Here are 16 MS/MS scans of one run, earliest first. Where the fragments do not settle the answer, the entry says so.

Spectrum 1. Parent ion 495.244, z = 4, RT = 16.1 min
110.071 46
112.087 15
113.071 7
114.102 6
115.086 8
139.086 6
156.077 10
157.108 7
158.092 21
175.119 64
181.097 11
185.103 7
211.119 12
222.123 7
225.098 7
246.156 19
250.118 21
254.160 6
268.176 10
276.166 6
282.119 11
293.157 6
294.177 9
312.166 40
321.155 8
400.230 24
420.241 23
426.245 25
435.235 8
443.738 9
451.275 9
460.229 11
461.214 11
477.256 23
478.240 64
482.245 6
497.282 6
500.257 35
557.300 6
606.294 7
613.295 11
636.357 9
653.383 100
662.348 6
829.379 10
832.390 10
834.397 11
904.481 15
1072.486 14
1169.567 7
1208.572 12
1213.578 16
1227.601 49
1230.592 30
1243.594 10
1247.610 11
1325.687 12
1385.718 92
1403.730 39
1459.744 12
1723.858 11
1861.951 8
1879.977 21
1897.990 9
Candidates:
- (tmtpro)-DHSSSRPSS(ph)PRPQR (85%)
- something else (15%)
Peaks accounted for: 110.07 (immonium H), 112.09 (immonium R-17), 157.11 (y1-18), 158.09 (y1-17), 175.12 (y1), 400.23 (y3), 420.24 (b1), 557.30 (b2), 636.36 (y5-17), 653.38 (y5), 662.35 (y12-98^2+), 1227.60 (b9-98), 1247.61 (y10)

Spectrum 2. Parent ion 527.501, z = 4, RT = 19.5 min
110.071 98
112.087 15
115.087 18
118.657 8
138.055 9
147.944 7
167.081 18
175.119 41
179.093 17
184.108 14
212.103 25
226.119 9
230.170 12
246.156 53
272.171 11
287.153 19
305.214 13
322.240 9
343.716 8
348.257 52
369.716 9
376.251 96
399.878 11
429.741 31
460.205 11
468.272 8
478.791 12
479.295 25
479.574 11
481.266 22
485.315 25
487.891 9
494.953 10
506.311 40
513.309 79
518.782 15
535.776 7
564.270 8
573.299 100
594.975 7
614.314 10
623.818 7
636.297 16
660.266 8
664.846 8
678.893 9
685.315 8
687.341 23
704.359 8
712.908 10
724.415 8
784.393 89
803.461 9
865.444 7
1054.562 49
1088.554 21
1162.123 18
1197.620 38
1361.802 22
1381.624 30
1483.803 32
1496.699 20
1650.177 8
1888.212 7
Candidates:
- (tmtpro)-AHPQGSHS(ph)HPNPTEAR (90%)
- (tmtpro)-AHPQGS(ph)HSHPNPTEAR (10%)
Same sequence; the site is what is uncertain.
Peaks accounted for for the first candidate: 110.07 (immonium H), 112.09 (immonium R-17), 175.12 (y1), 184.11 (PN-28 internal), 212.10 (PN internal), 226.12 (PQ internal), 246.16 (y2), 287.15 (y5^2+), 305.21 (whole tag), 348.26 (a1), 369.72 (b4^2+), 376.25 (b1), 485.32 (a2), 513.31 (b2), 564.27 (y10-98^2+), 573.30 (y5), 636.30 (y12-98^2+), 687.34 (y6), 784.39 (y7), 865.44 (b6-17), 1088.55 (b8-98), 1496.70 (y14-98)

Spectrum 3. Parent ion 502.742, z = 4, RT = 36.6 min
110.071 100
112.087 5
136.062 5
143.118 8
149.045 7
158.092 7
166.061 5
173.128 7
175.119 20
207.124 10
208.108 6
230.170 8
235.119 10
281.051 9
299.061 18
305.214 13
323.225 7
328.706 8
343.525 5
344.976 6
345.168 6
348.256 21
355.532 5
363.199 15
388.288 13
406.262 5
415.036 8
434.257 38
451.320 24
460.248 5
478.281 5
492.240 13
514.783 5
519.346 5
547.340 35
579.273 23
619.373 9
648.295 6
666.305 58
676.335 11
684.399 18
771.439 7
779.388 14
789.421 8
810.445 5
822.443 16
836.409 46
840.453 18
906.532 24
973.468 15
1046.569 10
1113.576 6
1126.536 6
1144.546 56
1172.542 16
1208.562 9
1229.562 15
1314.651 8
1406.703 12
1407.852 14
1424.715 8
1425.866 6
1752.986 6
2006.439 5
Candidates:
- (tmtpro)-ELHSS(ph)PHGLSSESTR (95%)
- (tmtpro)-ELHS(ph)SPHGLSSESTR (5%)
Same sequence; the site is what is uncertain.
Peaks accounted for for the first candidate: 110.07 (immonium H), 112.09 (immonium R-17), 158.09 (y1-17), 175.12 (y1), 207.12 (PH-28 internal), 235.12 (PH internal), 305.21 (whole tag), 363.20 (y3), 406.26 (a1), 434.26 (b1), 492.24 (y4), 519.35 (a2), 547.34 (b2), 579.27 (y5), 648.30 (y6-18), 666.31 (y6), 684.40 (b3), 771.44 (b4), 779.39 (y7), 836.41 (y8), 840.45 (b5-98), 973.47 (y9), 1144.55 (a7), 1172.54 (b7), 1229.56 (b8)

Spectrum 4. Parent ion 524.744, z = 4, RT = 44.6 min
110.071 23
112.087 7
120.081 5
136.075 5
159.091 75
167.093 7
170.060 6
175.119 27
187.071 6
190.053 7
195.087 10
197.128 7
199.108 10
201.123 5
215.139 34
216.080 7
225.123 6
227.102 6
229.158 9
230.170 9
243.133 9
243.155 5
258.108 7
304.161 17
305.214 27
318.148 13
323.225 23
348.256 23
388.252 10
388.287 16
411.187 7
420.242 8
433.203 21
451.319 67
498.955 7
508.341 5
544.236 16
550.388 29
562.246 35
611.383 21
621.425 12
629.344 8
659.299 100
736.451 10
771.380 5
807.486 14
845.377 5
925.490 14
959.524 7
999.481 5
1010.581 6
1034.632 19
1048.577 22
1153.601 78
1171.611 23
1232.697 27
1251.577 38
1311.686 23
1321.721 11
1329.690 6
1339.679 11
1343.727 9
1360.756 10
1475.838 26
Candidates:
- (tmtpro)-GHGSRGS(ph)LDWPEEER (60%)
- (tmtpro)-GHGS(ph)RGSLDWPEEER (35%)
Same sequence; the site is what is uncertain.
Peaks accounted for for the first candidate: 110.07 (immonium H), 112.09 (immonium R-17), 159.09 (immonium W), 167.09 (HG-28 internal), 175.12 (y1), 195.09 (HG internal), 199.11 (PE-28 internal), 227.10 (PE internal), 304.16 (y2), 305.21 (whole tag), 433.20 (y3), 544.24 (y4-18), 562.25 (y4), 659.30 (y5), 845.38 (y6), 925.49 (b7-98), 1153.60 (b9-98), 1251.58 (b9), 1339.68 (b10-98)

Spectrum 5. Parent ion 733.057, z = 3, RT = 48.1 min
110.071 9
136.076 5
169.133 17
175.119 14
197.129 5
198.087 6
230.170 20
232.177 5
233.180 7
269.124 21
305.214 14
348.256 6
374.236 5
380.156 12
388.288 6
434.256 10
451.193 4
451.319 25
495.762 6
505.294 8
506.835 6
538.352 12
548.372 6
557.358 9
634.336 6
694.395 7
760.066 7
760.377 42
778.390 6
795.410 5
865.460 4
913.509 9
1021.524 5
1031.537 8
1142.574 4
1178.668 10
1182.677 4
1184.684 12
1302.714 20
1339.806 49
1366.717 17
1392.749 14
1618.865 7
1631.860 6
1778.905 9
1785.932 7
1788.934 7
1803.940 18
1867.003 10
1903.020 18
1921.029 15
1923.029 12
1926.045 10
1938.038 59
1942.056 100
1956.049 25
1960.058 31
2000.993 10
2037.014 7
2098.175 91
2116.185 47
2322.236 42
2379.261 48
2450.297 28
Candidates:
- (tmtpro)-EAEGS(ph)PETEK(tmtpro)K(tmtpro) (90%)
Peaks accounted for: 305.21 (whole tag), 434.26 (b1), 451.32 (y1), 505.29 (b2), 506.84 (y3^2+), 557.36 (y4^2+), 634.34 (b3), 760.38 (b5-98), 1339.81 (y6)

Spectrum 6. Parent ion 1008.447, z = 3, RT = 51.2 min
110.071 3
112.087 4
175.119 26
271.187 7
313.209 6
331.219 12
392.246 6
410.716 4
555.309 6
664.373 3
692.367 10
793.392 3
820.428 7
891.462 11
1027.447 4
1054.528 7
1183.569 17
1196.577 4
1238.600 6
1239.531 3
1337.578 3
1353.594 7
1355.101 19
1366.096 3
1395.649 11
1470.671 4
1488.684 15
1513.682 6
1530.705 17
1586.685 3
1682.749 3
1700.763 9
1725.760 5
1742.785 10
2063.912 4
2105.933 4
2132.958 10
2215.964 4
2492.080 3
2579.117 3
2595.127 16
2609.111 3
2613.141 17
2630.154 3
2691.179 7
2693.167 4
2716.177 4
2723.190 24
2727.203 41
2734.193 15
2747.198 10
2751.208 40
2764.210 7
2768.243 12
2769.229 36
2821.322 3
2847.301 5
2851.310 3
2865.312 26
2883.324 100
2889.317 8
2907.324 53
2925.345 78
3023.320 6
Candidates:
- (tmtpro)-SYHQAYEPDYEGRYS(ph)PSYDRR (95%)
Peaks accounted for: 110.07 (immonium H), 112.09 (immonium R-17), 175.12 (y1), 313.21 (y2-18), 331.22 (y2), 392.25 (b1), 410.72 (b4^2+), 555.31 (b2), 664.37 (a3), 692.37 (b3), 793.39 (y6), 820.43 (b4), 891.46 (b5), 1054.53 (b6), 1183.57 (b7), 1238.60 (y10-98), 1395.65 (b9), 1530.71 (y12-98), 1742.79 (y14-98), 2105.93 (y17-98), 2132.96 (b15-98), 2595.13 (b19-98), 3023.32 (parent)

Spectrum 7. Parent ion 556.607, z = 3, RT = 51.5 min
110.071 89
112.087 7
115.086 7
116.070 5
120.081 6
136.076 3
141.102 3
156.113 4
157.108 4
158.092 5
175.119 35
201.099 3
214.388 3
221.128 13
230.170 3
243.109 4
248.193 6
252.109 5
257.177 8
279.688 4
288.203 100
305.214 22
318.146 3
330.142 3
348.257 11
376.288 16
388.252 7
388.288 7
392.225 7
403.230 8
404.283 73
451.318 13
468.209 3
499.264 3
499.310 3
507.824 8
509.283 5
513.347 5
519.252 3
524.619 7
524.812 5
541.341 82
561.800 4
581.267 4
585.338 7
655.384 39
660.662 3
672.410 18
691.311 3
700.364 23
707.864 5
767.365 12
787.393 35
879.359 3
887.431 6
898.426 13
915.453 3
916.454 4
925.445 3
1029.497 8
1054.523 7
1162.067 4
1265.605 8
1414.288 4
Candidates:
- (tmtpro)-VHNQSDS(ph)LDLR (98%)
Peaks accounted for: 110.07 (immonium H), 112.09 (immonium R-17), 157.11 (y1-18), 158.09 (y1-17), 175.12 (y1), 243.11 (NQ internal), 252.11 (HN internal), 288.20 (y2), 305.21 (whole tag), 330.14 (NQS internal), 376.29 (a1), 392.23 (b4^2+), 403.23 (y3), 404.28 (b1), 513.35 (a2), 541.34 (b2), 585.34 (y5-98), 655.38 (b3), 700.36 (y6-98), 787.39 (y7-98), 915.45 (y8-98), 1029.50 (y9-98), 1054.52 (b7-98)

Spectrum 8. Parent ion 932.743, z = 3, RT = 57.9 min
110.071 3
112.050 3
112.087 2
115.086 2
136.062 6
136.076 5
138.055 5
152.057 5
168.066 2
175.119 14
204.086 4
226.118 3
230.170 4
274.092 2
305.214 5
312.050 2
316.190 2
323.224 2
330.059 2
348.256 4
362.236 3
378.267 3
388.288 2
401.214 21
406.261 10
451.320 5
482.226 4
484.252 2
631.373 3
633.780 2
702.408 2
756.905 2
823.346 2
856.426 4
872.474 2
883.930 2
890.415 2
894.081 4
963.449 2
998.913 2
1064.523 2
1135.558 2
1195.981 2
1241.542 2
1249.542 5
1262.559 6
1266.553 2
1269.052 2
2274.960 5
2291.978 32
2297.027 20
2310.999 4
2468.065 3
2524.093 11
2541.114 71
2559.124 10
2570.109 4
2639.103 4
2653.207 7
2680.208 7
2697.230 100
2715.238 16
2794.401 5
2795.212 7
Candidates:
- (tmtpro)-TPQASTYSYETSDRC(cam)YT(ph)PER (90%)
Peaks accounted for: 112.09 (immonium R-17), 136.08 (immonium Y), 175.12 (y1), 305.21 (whole tag), 378.27 (a1), 401.21 (y3), 406.26 (b1), 482.23 (y7-98^2+), 484.25 (y4-98), 631.37 (b3), 633.78 (y10-98^2+), 702.41 (b4), 823.35 (y13-98^2+), 872.47 (b6-18), 963.45 (y7-98), 998.91 (y16-98^2+), 1195.98 (y19^2+), 1262.56 (b19-98^2+), 1266.55 (y10-98)

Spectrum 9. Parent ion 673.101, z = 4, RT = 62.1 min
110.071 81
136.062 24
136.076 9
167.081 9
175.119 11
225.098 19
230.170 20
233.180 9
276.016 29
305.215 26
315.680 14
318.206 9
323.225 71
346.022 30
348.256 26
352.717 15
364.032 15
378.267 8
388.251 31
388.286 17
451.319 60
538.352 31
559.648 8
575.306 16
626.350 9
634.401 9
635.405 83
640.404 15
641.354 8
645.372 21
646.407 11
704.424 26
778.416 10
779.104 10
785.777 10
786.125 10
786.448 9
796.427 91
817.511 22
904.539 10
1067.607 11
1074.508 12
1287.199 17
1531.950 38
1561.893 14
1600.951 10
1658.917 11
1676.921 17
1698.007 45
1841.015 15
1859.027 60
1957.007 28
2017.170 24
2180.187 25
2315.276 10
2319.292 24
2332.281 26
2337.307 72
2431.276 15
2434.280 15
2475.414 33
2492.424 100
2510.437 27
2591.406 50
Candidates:
- (tmtpro)-HSTPS(ph)PTK(tmtpro)YSLS(ph)PSK(tmtpro) (95%)
Peaks accounted for: 110.07 (immonium H), 136.08 (immonium Y), 305.22 (whole tag), 315.68 (b3^2+), 318.21 (y3^2+), 352.72 (y4-98^2+), 451.32 (y1), 538.35 (y2), 635.41 (y3), 704.42 (y4-98), 796.43 (b5-98), 817.51 (y5-98), 904.54 (y6-98), 1067.61 (y7-98), 1600.95 (y9-98), 1676.92 (b10-98), 1698.01 (y10-98), 1957.01 (b12-98)

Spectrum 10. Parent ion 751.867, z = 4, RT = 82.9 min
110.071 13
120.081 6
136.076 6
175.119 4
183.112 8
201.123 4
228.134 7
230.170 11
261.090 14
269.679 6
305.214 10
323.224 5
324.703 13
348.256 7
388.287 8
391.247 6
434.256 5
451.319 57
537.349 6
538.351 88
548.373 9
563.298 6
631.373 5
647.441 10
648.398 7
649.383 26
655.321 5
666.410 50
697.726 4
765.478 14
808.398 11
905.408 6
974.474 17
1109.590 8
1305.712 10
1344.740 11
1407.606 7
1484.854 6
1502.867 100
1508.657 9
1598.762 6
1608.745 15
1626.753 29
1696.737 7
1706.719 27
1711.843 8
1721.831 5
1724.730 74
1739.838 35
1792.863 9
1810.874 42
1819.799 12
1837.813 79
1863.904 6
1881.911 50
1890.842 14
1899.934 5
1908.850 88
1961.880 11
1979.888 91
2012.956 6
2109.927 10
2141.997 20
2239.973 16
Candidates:
- (tmtpro)-EESTGPS(ph)PTHTSELAAMEVQSK(tmtpro) (80%)
- (tmtpro)-EES(ph)TGPSPTHTSELAAMEVQSK(tmtpro) (10%)
- (tmtpro)-EEST(ph)GPSPTHTSELAAMEVQSK(tmtpro) (5%)
Same sequence; the site is what is uncertain.
Peaks accounted for for the first candidate: 110.07 (immonium H), 228.13 (VQ internal), 261.09 (ME internal), 269.68 (y2^2+), 305.21 (whole tag), 324.70 (y3-18^2+), 434.26 (b1), 451.32 (y1), 538.35 (y2), 563.30 (b2), 648.40 (y3-18), 649.38 (y3-17), 655.32 (b10-98^2+), 666.41 (y3), 765.48 (y4), 808.40 (b5), 974.47 (b7-98), 1407.61 (b10), 1508.66 (b11), 1626.75 (b13-98), 1696.74 (a13), 1706.72 (b13-18), 1724.73 (b13), 1739.84 (b14-98), 1810.87 (b15-98), 1819.80 (b14-18), 1837.81 (b14), 1881.91 (b16-98), 1890.84 (b15-18), 1908.85 (b15), 1961.88 (b16-18), 1979.89 (b16), 2012.96 (b17-98), 2142.00 (b18-98), 2239.97 (b18)

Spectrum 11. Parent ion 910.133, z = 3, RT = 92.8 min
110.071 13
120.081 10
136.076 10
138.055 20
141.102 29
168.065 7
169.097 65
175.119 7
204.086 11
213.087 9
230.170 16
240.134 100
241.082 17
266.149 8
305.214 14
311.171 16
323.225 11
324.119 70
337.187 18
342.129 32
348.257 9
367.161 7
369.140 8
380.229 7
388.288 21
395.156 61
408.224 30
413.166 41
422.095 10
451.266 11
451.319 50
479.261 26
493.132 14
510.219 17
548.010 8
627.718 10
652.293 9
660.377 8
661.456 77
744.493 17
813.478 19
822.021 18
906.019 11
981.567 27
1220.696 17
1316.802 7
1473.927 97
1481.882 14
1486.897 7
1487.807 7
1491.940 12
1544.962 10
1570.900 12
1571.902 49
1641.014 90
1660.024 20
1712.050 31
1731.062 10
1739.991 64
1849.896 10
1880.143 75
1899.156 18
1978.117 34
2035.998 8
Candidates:
- (ac)-S(ph)ETAPAAPAAPAPAEK(tmtpro)T(ph)PIK(tmtpro) (95%)
Peaks accounted for: 240.13 (APA internal), 241.08 (b2-98), 266.15 (PAP internal), 305.21 (whole tag), 311.17 (APAA internal), 337.19 (PAAP internal), 342.13 (b3-98), 408.22 (PAAPA internal), 413.17 (b4-98), 422.10 (b3-18), 451.32 (y1), 479.26 (PAAPAA internal), 493.13 (b4-18), 510.22 (b5-98), 652.29 (b7-98), 661.46 (y3), 744.49 (y4-98), 906.02 (y11^2+), 1473.93 (y8-98), 1544.96 (y9-98), 1571.90 (y8), 1739.99 (y10)

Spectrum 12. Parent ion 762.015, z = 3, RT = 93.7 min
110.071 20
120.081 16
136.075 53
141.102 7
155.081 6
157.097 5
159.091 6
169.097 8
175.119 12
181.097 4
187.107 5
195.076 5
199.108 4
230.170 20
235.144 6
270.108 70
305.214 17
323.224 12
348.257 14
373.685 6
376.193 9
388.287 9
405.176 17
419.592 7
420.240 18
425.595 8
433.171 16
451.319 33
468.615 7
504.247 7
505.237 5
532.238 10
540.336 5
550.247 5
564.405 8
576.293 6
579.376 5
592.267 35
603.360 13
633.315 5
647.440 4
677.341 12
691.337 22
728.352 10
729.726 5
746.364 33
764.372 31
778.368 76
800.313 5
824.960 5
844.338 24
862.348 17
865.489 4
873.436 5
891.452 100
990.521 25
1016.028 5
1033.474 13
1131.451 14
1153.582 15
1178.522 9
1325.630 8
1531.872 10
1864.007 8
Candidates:
- (tmtpro)-DSS(ph)TSPGDYVLSVSENSR (45%)
- (tmtpro)-DS(ph)STSPGDYVLSVSENSR (35%)
- (tmtpro)-DSSTS(ph)PGDYVLSVSENSR (15%)
Same sequence; the site is what is uncertain.
Peaks accounted for for the first candidate: 136.08 (immonium Y), 155.08 (PG internal), 169.10 (SV-18 internal), 175.12 (y1), 187.11 (SV internal), 270.11 (PGD internal), 305.21 (whole tag), 376.19 (y3), 420.24 (b1), 433.17 (PGDY internal), 505.24 (y4), 532.24 (PGDYV internal), 576.29 (b3-98), 592.27 (y5), 677.34 (b4-98), 691.34 (y6), 764.37 (b5-98), 778.37 (y7), 844.34 (b5-18), 862.35 (b5), 873.44 (y8-18), 891.45 (y8), 990.52 (y9), 1033.47 (b8-98), 1131.45 (b8), 1153.58 (y10), 1325.63 (y12)

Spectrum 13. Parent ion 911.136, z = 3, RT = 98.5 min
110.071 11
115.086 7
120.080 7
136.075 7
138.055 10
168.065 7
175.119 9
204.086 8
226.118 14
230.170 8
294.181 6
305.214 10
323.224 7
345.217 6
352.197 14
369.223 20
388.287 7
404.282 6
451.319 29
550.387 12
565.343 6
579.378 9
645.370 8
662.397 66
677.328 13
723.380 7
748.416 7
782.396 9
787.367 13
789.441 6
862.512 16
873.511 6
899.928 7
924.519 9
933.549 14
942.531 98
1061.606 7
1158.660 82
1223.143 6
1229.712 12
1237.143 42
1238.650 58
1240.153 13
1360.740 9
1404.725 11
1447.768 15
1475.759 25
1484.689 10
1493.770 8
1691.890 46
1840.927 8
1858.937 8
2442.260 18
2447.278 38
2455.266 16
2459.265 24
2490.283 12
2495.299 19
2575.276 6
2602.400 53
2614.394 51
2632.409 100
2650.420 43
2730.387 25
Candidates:
- (tmtpro)-VERPSS(ph)PFSMAPQASLPPVPPR (98%)
Peaks accounted for: 120.08 (immonium F), 175.12 (y1), 226.12 (PQ internal), 294.18 (PPV internal), 305.21 (whole tag), 345.22 (b3^2+), 352.20 (y3-17), 369.22 (y3), 404.28 (b1), 565.34 (y5), 645.37 (y6-17), 662.40 (y6), 677.33 (b9-18^2+), 787.37 (b11^2+), 862.51 (y8), 873.51 (b5), 899.93 (b13^2+), 933.55 (y9), 942.53 (b6-98), 1061.61 (y10), 1158.66 (y11), 1360.74 (y13), 1404.73 (b10-98), 1447.77 (y14), 1475.76 (b11-98), 1484.69 (b10-18), 1691.89 (y16), 1858.94 (b15-98)

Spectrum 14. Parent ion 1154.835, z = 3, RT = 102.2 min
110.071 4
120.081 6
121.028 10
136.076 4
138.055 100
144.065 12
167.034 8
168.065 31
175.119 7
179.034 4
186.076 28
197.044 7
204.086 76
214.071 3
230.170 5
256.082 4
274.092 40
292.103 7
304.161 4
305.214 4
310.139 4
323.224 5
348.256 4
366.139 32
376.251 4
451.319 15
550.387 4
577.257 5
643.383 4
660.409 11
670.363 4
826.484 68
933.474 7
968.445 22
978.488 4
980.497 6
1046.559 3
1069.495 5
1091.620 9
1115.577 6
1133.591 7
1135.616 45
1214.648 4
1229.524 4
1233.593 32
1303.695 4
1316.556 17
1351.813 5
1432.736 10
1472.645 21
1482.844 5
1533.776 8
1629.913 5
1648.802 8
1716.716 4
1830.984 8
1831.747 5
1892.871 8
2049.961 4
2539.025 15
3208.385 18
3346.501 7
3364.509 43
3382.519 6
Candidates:
- (tmtpro)-AQRPS(ph)PPDPWDDEDGVSC(cam)TPFFGSEER (99%)
Peaks accounted for: 120.08 (immonium F), 175.12 (y1), 304.16 (y2), 305.21 (whole tag), 310.14 (PPD internal), 348.26 (a1), 376.25 (b1), 577.26 (y5), 643.38 (b3-17), 660.41 (b3), 826.48 (b5-98), 968.45 (y8), 1069.50 (y9), 1135.62 (b8-98), 1229.52 (y10), 1233.59 (b8), 1316.56 (y11), 1472.65 (y13), 1533.78 (b11-98), 1648.80 (b12-98), 1716.72 (y15), 1831.75 (y16), 1892.87 (b14-98), 2539.03 (y22)

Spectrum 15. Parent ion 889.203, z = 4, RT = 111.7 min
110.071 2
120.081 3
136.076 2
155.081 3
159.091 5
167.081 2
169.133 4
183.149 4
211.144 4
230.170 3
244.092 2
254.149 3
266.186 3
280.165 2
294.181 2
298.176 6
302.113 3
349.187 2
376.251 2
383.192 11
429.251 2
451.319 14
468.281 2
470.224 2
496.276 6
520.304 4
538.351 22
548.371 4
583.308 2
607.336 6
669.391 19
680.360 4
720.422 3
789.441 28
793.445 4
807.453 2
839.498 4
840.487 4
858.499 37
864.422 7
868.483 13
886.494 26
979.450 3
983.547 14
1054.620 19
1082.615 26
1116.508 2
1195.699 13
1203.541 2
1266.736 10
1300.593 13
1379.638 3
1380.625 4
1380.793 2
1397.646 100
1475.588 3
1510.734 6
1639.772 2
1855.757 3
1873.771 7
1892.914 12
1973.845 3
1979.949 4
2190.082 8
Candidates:
- (tmtpro)-ASGSLS(ph)PPVLAPLSPGVEIPPSHDLSLESC(cam)R (99%)
Peaks accounted for: 110.07 (immonium H), 155.08 (PG internal), 183.15 (PL-28 internal), 211.14 (PL internal), 254.15 (PGV internal), 280.17 (PLS-18 internal), 294.18 (PPV internal), 298.18 (PLS internal), 376.25 (b1), 383.19 (PGVE internal), 496.28 (PGVEI internal), 520.30 (b3), 607.34 (b4), 720.42 (b5), 789.44 (b6-98), 864.42 (y7), 886.49 (b7-98), 979.45 (y8), 983.55 (b8-98), 1082.62 (b9-98), 1116.51 (y9), 1195.70 (b10-98), 1203.54 (y10), 1266.74 (b11-98), 1300.59 (y11), 1379.64 (y12-18), 1380.63 (y12-17), 1397.65 (y12), 1510.73 (y13), 1639.77 (y14), 1892.91 (y17), 1979.95 (y18), 2190.08 (y20)

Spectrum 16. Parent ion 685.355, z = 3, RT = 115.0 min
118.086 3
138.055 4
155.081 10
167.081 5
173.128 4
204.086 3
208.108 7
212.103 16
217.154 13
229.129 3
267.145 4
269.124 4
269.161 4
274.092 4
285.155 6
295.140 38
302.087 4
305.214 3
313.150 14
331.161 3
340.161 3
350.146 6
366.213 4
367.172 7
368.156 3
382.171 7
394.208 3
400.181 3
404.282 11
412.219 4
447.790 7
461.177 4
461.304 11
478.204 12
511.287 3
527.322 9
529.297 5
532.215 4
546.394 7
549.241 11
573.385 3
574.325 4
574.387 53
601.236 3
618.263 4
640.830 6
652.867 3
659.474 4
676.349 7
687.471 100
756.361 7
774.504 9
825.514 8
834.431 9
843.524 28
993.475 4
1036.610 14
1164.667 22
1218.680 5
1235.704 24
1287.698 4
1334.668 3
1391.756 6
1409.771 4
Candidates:
- (tmtpro)-VGLLSS(ph)PNQASSPGGTVV (98%)
Peaks accounted for: 118.09 (y1), 155.08 (PG internal), 212.10 (PN internal), 217.15 (y2), 305.21 (whole tag), 313.15 (PGGT internal), 340.16 (PNQ internal), 404.28 (b1), 412.22 (PGGTV internal), 461.30 (b2), 511.29 (y6-18), 529.30 (y6), 546.39 (a3), 574.39 (b3), 659.47 (a4), 687.47 (b4), 774.50 (b5), 843.52 (b6-98), 1334.67 (b10-17)

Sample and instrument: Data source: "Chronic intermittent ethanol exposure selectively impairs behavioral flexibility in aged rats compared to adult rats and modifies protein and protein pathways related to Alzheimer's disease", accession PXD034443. Sample: Rattus norvegicus. Sample details: material: hippocampus; time: aged (70 weeks old at start); extract: phosphopeptide enrichment; tmt mix: ethanol gavage and water gavage rats; fraction: 4. enzyme=trypsin. Analysis was carried out on Q Exactive HF.